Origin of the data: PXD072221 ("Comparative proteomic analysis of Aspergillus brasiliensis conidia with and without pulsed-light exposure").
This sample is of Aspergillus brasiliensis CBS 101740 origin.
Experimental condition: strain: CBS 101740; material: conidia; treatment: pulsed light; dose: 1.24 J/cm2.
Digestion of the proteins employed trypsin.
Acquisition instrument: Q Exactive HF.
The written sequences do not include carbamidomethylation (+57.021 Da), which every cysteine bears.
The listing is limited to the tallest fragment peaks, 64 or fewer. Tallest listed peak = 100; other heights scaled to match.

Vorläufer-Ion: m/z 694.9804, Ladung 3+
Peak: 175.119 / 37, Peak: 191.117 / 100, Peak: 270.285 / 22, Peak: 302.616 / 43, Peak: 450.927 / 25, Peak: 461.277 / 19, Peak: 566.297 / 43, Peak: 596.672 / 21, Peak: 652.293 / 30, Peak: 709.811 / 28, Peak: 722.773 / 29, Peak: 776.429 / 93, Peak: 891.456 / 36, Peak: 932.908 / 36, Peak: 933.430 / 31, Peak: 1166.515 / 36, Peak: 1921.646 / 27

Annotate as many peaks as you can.
175.119: y1 +R
566.297: y4 +VYE
776.429: y6 +PI
891.456: y7 +D
1166.515: y9 +CD
652.293: y10 2+ +H
709.811: y11 2+ +D
932.908: y15 2+
191.117: a2

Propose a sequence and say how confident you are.
AFGFELDHCDDPIVYER
Confidence: 99%